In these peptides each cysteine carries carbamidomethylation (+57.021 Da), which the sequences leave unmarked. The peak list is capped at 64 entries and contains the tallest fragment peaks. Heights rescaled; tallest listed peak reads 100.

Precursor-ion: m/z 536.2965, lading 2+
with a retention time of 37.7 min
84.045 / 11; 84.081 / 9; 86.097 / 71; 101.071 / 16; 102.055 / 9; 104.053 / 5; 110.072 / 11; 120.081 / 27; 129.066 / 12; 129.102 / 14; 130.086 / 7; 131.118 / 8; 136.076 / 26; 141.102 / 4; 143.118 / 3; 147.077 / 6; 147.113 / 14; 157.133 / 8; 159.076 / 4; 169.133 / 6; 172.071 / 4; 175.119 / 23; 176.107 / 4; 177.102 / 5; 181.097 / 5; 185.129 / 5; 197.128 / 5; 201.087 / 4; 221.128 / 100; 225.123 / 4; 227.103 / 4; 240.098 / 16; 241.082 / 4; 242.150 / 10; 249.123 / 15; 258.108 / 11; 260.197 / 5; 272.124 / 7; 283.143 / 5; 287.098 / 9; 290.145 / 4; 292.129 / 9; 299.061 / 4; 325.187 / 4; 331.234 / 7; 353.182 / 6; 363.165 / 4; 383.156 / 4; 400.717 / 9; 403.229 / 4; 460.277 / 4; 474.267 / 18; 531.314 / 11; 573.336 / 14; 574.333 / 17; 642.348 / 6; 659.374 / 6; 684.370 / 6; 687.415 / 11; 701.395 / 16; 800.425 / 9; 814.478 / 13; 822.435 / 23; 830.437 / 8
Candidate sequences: {"EQIQVALDR": "probable, 90%"}
Mods: none
Elemental formula: C45H78N14O16
Error: +6.0 ppm
Backbone bonds with an ion: 7 of 8
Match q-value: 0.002
Source protein: Chorismate synthase (aroC, Q1D6K7)
Residues: 37-45
Protein's organism: Myxococcus xanthus
Neutral mass: 1070.578 Da
Annotation:
84.045 / 11 E-H2O immonium; 84.081 / 9 unassigned; 86.097 / 71 L/I immonium; 101.071 / 16 Q immonium; 102.055 / 9 a1; 104.053 / 5 unassigned; 110.072 / 11 unassigned; 120.081 / 27 unassigned; 129.066 / 12 unassigned; 129.102 / 14 unassigned; 130.086 / 7 unassigned; 131.118 / 8 unassigned; 136.076 / 26 unassigned; 141.102 / 4 unassigned; 143.118 / 3 unassigned; 147.077 / 6 unassigned; 147.113 / 14 unassigned; 157.133 / 8 unassigned; 159.076 / 4 unassigned; 169.133 / 6 unassigned; 172.071 / 4 unassigned; 175.119 / 23 y1; 176.107 / 4 unassigned; 177.102 / 5 unassigned; 181.097 / 5 unassigned; 185.129 / 5 unassigned; 197.128 / 5 unassigned; 201.087 / 4 unassigned; 221.128 / 100 unassigned; 225.123 / 4 unassigned; 227.103 / 4 unassigned; 240.098 / 16 b2-H2O; 241.082 / 4 b2-NH3; 242.150 / 10 unassigned; 249.123 / 15 unassigned; 258.108 / 11 b2; 260.197 / 5 unassigned; 272.124 / 7 unassigned; 283.143 / 5 unassigned; 287.098 / 9 unassigned; 290.145 / 4 y2; 292.129 / 9 unassigned; 299.061 / 4 unassigned; 325.187 / 4 unassigned; 331.234 / 7 unassigned; 353.182 / 6 b3-H2O; 363.165 / 4 unassigned; 383.156 / 4 unassigned; 400.717 / 9 unassigned; 403.229 / 4 y3; 460.277 / 4 unassigned; 474.267 / 18 y4; 531.314 / 11 unassigned; 573.336 / 14 y5; 574.333 / 17 unassigned; 642.348 / 6 unassigned; 659.374 / 6 unassigned; 684.370 / 6 y6-NH3; 687.415 / 11 unassigned; 701.395 / 16 y6; 800.425 / 9 unassigned; 814.478 / 13 y7; 822.435 / 23 unassigned; 830.437 / 8 unassigned
Another precursor seems to contribute: TFYQAEALK/2 at m/z 535.78, with y1 147.113, b2 249.123, y2 260.197, y3 331.234, y4 460.277, y5 531.314, y6 659.374, y7 822.435

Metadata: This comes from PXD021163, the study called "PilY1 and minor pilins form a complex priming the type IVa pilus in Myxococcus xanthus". Taxonomy: Myxococcus xanthus DK 1622. Experimental condition: strain: DK1622 derivative. Peptides were generated by digestion with trypsin. MS used: Q Exactive.